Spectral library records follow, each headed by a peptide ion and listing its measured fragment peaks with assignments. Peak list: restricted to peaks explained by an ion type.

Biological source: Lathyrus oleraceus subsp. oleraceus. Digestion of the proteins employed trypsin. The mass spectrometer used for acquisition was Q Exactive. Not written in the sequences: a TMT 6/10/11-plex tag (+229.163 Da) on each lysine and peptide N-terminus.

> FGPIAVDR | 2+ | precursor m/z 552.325
	120.081/14 = immonium F
	158.092/14 = y1-17
	175.119/82 = y1
	230.170/100 = intact tag
	273.119/15 = y2-17
	282.181/9 = internal PIA
	339.203/10 = internal GPIA
	349.243/19 = a1
	377.238/21 = b1
	434.260/51 = b2
	531.313/12 = b3
	616.401/31 = a4
	644.396/41 = b4
	670.388/9 = y6
	687.438/12 = a5
	715.433/38 = b5
	727.410/21 = y7
	1103.640/42 = prec
Assignment confidence: high, 99%